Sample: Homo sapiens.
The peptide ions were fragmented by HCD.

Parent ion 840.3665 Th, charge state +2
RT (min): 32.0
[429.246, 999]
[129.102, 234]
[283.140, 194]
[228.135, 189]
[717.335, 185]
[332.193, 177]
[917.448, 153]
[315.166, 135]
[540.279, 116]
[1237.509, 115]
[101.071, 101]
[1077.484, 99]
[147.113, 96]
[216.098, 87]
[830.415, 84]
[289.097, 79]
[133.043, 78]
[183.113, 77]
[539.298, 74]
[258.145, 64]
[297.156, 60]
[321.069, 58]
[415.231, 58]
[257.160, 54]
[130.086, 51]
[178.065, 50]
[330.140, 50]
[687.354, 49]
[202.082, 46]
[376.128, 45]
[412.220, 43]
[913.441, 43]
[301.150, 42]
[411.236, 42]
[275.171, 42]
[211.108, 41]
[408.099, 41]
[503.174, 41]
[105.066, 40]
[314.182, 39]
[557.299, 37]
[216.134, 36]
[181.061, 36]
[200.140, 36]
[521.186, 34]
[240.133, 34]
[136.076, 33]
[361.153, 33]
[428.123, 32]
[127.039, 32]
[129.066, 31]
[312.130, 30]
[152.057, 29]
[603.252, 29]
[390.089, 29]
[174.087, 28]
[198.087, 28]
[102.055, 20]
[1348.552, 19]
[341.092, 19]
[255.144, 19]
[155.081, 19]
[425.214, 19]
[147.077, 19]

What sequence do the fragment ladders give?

Charge 2+ and m/z 840.3665 put the neutral mass of the precursor at 1678.718 Da.

From a start of water plus a proton (19.018), the y ions read from the C-terminal end:
y1 147.113: +128.095 = K
y2 275.171: +128.058 = Q
y3 332.193: +57.022 = G
y4 429.246: +97.053 = P
y5 557.299: +128.053 = Q
y6 717.335: +160.036 = C(+57.02)
y7 830.415: +113.080 = L/I
y8 917.448: +87.033 = S
y9 1077.484: +160.036 = C(+57.02)
y10 1237.509: +160.025 = C(+57.02)
Delta mass, final y ion to intact peptide (MH+): 442.22 = unidentified residues

The b series is read from the N-terminus and starts from a proton (1.007):
b2 228.135: +227.128 = a gap that may be A + R, or L/I + N, or Q + V (this step gives no order)
b3 315.166: +87.031 = S
b5 603.252: +288.086 = a gap that may be C(+57.02) + Q (this step gives no order)
b? 1348.552: +745.300 = unidentified residues
Delta mass, final b ion to full peptide (MH+ minus water): 313.16 = unidentified residues

Across the two ladders, b 315.166 to the complement of y 1237.509: 128.06 = Q

Partial sequence: [gap 227.128]SQC(+57.02)C(+57.02)SLC(+57.02)QPGQK. Mass does not tell L from I, so L stands for either.

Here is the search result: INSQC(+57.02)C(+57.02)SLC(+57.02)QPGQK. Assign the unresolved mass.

Gap 227.128 -> IN (227.127)
The whole peptide comes to 1678.723 Da, against 1678.718 measured.

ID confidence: secure, 99%
Peak annotations:
y4 429.246
y1-H2O 129.102
int(QPG) 283.140
b2 228.135
y6 717.335
y3 332.193
y8 917.448
b3 315.166
y5-NH3 540.279
y10 1237.509
immonium Q 101.071
y9 1077.484
y1 147.113
int(SQ) 216.098
y7 830.415
int(QC(+57.02)) 289.097
immonium C(cam) 133.043
y2-NH3 258.145
b3-H2O 297.156
int(C(+57.02)C(+57.02)) 321.069
y2-H2O 257.160
y1-NH3 130.086
int(NSQ) 330.140
int(NS) 202.082
int(SQC(+57.02)) 376.128
y4-NH3 412.220
y4-H2O 411.236
y2 275.171
b2-NH3 211.108
int(C(+57.02)C(+57.02)S) 408.099
y3-H2O 314.182
y5 557.299
a2 200.140
int(C(+57.02)C(+57.02)SL) 521.186
int(C(+57.02)SL) 361.153
int(NSQ-H2O) 312.130
b5 603.252
int(C(+57.02)C(+57.02)S-H2O) 390.089
int(NS-CO) 174.087
int(SQ-H2O) 198.087
b11 1348.552
int(PG) 155.081
b4-H2O 425.214